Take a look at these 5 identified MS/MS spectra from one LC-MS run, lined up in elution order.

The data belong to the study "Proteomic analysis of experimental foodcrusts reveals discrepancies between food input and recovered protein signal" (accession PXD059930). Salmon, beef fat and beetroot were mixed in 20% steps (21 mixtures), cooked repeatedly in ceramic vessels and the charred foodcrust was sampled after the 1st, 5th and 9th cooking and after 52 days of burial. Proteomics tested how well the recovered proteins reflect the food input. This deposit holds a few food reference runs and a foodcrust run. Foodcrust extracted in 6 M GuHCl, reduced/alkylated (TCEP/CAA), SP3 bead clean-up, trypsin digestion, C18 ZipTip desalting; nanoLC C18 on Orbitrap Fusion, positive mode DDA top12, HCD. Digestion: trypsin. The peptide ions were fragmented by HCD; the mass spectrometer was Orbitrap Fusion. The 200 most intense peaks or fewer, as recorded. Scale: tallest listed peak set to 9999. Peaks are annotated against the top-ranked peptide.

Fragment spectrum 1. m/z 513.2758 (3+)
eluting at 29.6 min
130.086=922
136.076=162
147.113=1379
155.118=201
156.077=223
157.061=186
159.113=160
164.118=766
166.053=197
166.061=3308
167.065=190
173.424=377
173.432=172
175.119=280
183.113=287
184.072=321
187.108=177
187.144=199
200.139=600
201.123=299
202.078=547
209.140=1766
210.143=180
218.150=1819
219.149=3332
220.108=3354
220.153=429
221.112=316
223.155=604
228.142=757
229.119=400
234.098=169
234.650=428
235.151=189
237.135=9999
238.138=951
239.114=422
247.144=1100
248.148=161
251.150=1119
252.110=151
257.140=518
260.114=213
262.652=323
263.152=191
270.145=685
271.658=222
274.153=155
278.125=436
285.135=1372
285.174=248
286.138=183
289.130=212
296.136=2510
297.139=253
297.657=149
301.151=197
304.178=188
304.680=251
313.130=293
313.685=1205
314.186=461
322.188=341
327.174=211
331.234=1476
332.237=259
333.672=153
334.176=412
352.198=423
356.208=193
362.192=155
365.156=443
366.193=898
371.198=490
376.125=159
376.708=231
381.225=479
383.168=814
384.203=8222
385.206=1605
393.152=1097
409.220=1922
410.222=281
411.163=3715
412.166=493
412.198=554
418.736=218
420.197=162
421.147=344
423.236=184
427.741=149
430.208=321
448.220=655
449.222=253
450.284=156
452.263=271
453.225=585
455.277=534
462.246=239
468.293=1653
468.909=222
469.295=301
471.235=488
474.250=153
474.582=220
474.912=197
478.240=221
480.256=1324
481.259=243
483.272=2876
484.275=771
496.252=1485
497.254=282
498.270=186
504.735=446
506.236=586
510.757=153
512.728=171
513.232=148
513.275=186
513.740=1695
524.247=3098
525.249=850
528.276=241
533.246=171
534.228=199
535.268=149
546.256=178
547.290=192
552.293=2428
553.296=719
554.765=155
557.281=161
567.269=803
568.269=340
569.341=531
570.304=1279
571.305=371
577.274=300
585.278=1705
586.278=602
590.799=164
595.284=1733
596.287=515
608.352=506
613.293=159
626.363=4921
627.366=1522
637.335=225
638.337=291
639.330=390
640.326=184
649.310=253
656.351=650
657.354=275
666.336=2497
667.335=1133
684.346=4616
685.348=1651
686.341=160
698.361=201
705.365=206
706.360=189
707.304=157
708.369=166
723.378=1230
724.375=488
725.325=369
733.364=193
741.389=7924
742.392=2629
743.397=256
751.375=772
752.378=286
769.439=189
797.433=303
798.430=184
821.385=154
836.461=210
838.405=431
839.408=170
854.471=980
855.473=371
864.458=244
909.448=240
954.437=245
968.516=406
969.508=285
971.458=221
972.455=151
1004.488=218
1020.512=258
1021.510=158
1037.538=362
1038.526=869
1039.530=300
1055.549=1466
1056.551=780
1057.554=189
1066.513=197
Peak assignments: 147.11 (y1), 218.15 (y2), 331.23 (y3), 468.29 (y4), 234.65 (y4^2+), 569.34 (y5), 285.17 (y5^2+), 626.36 (y6), 313.69 (y6^2+), 741.39 (y7), 371.20 (y7^2+), 854.47 (y8), 427.74 (y8^2+), 968.52 (y9), 1055.55 (y10), 528.28 (y10^2+), 480.26 (y13^3+), 237.14 (b2), 384.20 (b3), 483.27 (b4), 570.30 (b5), 684.35 (b6), 797.43 (b7), 130.09 (y1-17), 200.14 (y2-18), 201.12 (y2-17), 450.28 (y4-18), 608.35 (y6-18), 304.68 (y6-18^2+), 723.38 (y7-18), 362.19 (y7-18^2+), 836.46 (y8-18), 418.74 (y8-18^2+), 1037.54 (y10-18), 1038.53 (y10-17), 366.19 (b3-18), 552.29 (b5-18), 666.34 (b6-18), 333.67 (b6-18^2+), 448.22 (b8-17^2+), 209.14 (a2), 356.21 (a3), 455.28 (a4), 656.35 (a6), 769.44 (a7), 513.28 (precursor^3+), 159.11 (internal-VS-28), 187.11 (internal-VS), 219.15 (internal-FV-28), 223.16 (internal-HI-28), 229.12 (internal-ID), 239.11 (internal-TH), 247.14 (internal-FV), 251.15 (internal-HI), 257.14 (internal-HF-28), 278.13 (internal-GTH-18), 285.14 (internal-HF), 286.14 (internal-IDG), 296.14 (internal-GTH), 301.15 (internal-VSN), 322.19 (internal-HIA), 334.18 (internal-FVS), 352.20 (internal-THI), 409.22 (internal-GTHI), 411.16 (internal-DGTH), 423.24 (internal-THIA), 471.24 (internal-HFVS), 210.14 (a2 iso1), 220.15 (internal-FV-28 iso1), 235.15 (y4^2+ iso1), 238.14 (b2 iso1), 248.15 (internal-FV iso1), 297.14 (internal-GTH iso1), 314.19 (y6^2+ iso1), 332.24 (y3 iso1), 385.21 (b3 iso1), 410.22 (internal-GTHI iso1), 412.17 (internal-DGTH iso1), 469.30 (y4 iso1), 484.28 (b4 iso1), 553.30 (b5-18 iso1), 571.31 (b5 iso1), 627.37 (y6 iso1), 657.35 (a6 iso1), 667.34 (b6-18 iso1), 685.35 (b6 iso1), 724.38 (y7-18 iso1), 742.39 (y7 iso1), 743.40 (y7 iso2), 798.43 (b7 iso1), 855.47 (y8 iso1), 1039.53 (y10-17 iso1), 1056.55 (y10 iso1), 1057.55 (y10 iso2)
Peptide call: VHFVSNIDGTHIAK (secure)
Monoisotopic mass: 1536.8049 Da

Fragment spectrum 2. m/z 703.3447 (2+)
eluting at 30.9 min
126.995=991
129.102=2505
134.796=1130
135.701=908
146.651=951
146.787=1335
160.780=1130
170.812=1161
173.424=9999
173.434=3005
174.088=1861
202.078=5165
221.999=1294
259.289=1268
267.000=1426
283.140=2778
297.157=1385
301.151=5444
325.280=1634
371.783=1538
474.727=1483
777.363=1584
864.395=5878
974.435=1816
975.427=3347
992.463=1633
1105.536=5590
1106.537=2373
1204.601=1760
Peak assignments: 777.36 (y7), 864.40 (y8), 992.46 (y9), 1105.54 (y10), 1204.60 (y11), 301.15 (b3), 129.10 (y1-18), 974.44 (y9-18), 975.43 (y9-17), 283.14 (b3-18), 174.09 (a2), 1106.54 (y10 iso1)
Peptide call: NSVLQSGLSDEEK (probable)
Monoisotopic mass: 1404.6733 Da

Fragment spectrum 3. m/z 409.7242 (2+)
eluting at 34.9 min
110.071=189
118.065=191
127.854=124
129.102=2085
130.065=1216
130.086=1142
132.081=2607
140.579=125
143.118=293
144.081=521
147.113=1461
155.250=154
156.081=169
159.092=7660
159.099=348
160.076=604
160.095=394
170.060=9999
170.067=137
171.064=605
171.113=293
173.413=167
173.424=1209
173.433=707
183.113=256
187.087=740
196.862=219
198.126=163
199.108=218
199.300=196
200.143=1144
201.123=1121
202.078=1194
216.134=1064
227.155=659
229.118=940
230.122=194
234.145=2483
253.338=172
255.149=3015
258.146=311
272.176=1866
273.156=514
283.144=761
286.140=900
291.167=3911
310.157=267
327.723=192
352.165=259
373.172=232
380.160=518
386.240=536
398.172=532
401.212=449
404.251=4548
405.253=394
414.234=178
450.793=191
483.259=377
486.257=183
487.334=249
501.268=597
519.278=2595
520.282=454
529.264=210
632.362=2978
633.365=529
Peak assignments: 147.11 (y1), 234.15 (y2), 291.17 (y3), 404.25 (y4), 519.28 (y5), 632.36 (y6), 129.10 (y1-18), 130.09 (y1-17), 216.13 (y2-18), 273.16 (y3-18), 386.24 (y4-18), 501.27 (y5-18), 272.18 (a2), 401.21 (precursor-17^2+), 143.12 (internal-LG-28), 171.11 (internal-LG), 201.12 (internal-LD-28), 229.12 (internal-LD), 258.15 (internal-LGS), 286.14 (internal-DLG), 373.17 (internal-DLGS), 159.09 (immonium W), 160.10 (immonium W iso1), 230.12 (internal-LD iso1), 405.25 (y4 iso1), 520.28 (y5 iso1), 633.37 (y6 iso1)
Peptide call: WLDLGSK (secure)
Monoisotopic mass: 817.4334 Da

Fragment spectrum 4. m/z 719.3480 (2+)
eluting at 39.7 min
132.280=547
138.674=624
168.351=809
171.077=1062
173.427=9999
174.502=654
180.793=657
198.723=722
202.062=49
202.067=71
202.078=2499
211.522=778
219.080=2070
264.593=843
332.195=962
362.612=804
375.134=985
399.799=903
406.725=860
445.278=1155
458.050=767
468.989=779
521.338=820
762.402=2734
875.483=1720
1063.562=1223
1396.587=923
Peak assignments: 332.20 (y3), 445.28 (y4), 762.40 (y7), 875.48 (y8), 1063.56 (y10), 375.13 (b3), 219.08 (a2)
Peptide call: DMQSTLSETLQGK (probable)
Monoisotopic mass: 1436.6817 Da

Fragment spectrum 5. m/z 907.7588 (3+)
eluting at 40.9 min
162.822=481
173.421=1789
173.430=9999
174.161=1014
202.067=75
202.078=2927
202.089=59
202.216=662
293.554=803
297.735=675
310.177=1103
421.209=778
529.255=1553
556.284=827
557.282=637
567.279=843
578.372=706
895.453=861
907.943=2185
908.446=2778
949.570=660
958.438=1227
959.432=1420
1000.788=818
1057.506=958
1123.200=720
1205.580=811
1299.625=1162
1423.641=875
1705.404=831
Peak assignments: 310.18 (y2), 567.28 (y4), 895.45 (y7), 1299.63 (y10), 556.28 (b6), 958.44 (b11), 1057.51 (b12), 529.26 (b12^2+), 421.21 (y3-18)
Peptide call: RGAAAEGGSSNVFSMFEQSQIQEYK (probable)
Monoisotopic mass: 2720.2500 Da